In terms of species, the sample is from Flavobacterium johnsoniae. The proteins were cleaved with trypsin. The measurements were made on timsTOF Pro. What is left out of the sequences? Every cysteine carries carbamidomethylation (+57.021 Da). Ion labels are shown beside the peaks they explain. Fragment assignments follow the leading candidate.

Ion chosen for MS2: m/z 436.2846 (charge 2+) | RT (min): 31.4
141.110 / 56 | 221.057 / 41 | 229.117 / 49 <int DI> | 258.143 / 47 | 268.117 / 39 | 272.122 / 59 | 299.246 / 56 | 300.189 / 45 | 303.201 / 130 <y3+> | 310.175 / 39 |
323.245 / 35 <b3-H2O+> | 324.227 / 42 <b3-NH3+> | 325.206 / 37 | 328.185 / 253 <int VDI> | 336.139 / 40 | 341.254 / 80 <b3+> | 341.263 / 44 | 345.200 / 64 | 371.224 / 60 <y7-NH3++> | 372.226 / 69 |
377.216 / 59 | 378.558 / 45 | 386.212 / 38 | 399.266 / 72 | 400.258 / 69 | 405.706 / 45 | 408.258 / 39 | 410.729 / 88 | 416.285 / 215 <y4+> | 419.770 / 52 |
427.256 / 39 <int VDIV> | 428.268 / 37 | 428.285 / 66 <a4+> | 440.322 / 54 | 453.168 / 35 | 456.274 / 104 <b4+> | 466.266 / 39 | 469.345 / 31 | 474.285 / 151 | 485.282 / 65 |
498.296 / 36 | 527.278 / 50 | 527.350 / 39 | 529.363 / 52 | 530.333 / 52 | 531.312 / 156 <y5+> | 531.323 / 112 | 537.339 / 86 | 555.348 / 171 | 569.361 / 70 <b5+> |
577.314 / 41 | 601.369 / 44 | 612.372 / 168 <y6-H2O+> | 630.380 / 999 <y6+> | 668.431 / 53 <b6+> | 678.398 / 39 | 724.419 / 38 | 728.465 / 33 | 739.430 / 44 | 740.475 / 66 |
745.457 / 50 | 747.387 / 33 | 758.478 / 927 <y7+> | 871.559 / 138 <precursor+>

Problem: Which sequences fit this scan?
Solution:
- LKVDIVGK: almost certain, 99%

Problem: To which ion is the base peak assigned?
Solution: What appears at m/z 630.380 is y6+, namely the last 6 residues (VDIVGK), charge 1+.